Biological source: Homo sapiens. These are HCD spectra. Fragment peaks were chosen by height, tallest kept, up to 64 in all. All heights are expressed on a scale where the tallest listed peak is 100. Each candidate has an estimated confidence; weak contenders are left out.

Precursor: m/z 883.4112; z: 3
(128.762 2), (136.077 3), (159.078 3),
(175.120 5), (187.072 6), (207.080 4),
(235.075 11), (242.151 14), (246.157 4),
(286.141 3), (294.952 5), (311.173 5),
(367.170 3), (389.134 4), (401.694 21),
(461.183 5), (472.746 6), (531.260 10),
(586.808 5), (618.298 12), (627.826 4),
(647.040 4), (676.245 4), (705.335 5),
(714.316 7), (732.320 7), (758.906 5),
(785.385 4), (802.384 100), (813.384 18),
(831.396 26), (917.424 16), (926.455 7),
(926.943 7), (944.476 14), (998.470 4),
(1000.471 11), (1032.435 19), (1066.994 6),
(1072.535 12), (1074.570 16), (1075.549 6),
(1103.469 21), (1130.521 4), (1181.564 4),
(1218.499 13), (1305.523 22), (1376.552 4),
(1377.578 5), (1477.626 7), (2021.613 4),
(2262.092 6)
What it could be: {"M(ox)SPEGTLVIQVTASDADDPSSGNNAR": 0.99}
PTMs: oxidation on M1 | Calculated monoisotopic mass: 2647.2032 Da | Error: +3.3 ppm | Backbone bonds with an ion: 18 of 25 | Organism: Homo sapiens | Neutral mass: 2647.212 Da
Ions assigned:
(128.762 2) = n/a, (136.077 3) = n/a, (159.078 3) = GT internal,
(175.120 5) = y1, (187.072 6) = EG internal, (207.080 4) = a2,
(235.075 11) = b2, (242.151 14) = IQ internal, (246.157 4) = y2,
(286.141 3) = n/a, (294.952 5) = n/a, (311.173 5) = n/a,
(367.170 3) = n/a, (389.134 4) = SDAD internal, (401.694 21) = y8^2+,
(461.183 5) = n/a, (472.746 6) = n/a, (531.260 10) = y5,
(586.808 5) = n/a, (618.298 12) = y6, (627.826 4) = n/a,
(647.040 4) = n/a, (676.245 4) = n/a, (705.335 5) = y7,
(714.316 7) = b7-H2O, (732.320 7) = b7, (758.906 5) = n/a,
(785.385 4) = n/a, (802.384 100) = y8, (813.384 18) = b8-H2O,
(831.396 26) = b8, (917.424 16) = y9, (926.455 7) = b9-H2O,
(926.943 7) = n/a, (944.476 14) = b9, (998.470 4) = n/a,
(1000.471 11) = n/a, (1032.435 19) = y10, (1066.994 6) = n/a,
(1072.535 12) = b10, (1074.570 16) = n/a, (1075.549 6) = n/a,
(1103.469 21) = y11, (1130.521 4) = n/a, (1181.564 4) = n/a,
(1218.499 13) = y12, (1305.523 22) = y13, (1376.552 4) = y14,
(1377.578 5) = n/a, (1477.626 7) = y15, (2021.613 4) = n/a,
(2262.092 6) = n/a